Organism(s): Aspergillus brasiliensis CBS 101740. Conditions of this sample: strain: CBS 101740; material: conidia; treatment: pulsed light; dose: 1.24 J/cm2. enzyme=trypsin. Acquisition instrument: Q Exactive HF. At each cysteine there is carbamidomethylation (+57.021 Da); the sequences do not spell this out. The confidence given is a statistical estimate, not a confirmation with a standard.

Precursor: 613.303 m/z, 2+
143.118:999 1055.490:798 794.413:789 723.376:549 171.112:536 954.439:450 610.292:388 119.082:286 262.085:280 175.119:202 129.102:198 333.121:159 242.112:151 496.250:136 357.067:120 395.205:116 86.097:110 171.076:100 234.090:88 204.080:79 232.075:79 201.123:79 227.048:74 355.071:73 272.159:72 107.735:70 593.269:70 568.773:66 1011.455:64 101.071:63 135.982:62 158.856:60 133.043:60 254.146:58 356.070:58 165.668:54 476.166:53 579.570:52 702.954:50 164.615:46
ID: AVTCALNTGYR, probability 99%
Mods: only the fixed ones | Chemical formula: C51H84N16O17S | Calculated mass: 1224.5921 Da | Share of listed intensity explained: 79% | Bond coverage: 8 of 10 | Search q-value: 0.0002 | From protein: D-xylose reductase [NAD(P)H] (ASPBRDRAFT_40027, A0A1L9USV6) | Residues: 35-45 | Organism: Aspergillus brasiliensis | Observed mass: 1224.591 Da | Order not fixed by the main ion series: A1-V2, G9-Y10
Peak assignments: imm L/I = 86.097, imm C(cam) = 133.043, a2 = 143.118, b2 = 171.112, y1 = 175.119, int(VT) = 201.123, int(CA-CO) = 204.080, int(CA) = 232.075, int(TC-CO) = 234.090, b3-H2O = 254.146, int(TC) = 262.085, b3 = 272.159, int(TCA) = 333.121, y3 = 395.205, y4 = 496.250, y10-H2O 2+ = 568.773, y5-NH3 = 593.269, y5 = 610.292, y6 = 723.376, y7 = 794.413, y8 = 954.439, y9 = 1055.490